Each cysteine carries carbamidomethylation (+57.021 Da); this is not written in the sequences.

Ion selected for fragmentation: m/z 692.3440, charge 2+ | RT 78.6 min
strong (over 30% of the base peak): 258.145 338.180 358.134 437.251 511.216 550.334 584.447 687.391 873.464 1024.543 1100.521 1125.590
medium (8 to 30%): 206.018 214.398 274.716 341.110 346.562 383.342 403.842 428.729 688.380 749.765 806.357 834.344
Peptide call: [-17.0265]-QGDGK[+42.0106]WHLVYR
ID confidence: near certain, 99%
Theoretical neutral mass: 1382.6731 Da; Bonds covered: 6 of 10; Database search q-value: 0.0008; Species: Homo sapiens; Order not fixed by the main ion series: Q1-G4, Y10-R11
Explained peaks:
y2: 338.180
b4: 341.110
y6-NH3++: 428.729
y3: 437.251
b5: 511.216
y4: 550.334
y5: 687.391
a7: 806.357
b7: 834.344
y6: 873.464

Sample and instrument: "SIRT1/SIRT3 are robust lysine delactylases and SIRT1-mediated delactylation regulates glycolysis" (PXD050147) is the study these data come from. The sample analysed here came from Homo sapiens. Recorded for this sample: strain: HepG2; material: cells; health: hepatoblastoma; genotype: wild type; extract: lysine acetylation peptide enrichment (pan anti-Kac). enzyme=trypsin. The measurements used Q Exactive HF as the mass spectrometer and HCD for fragmentation.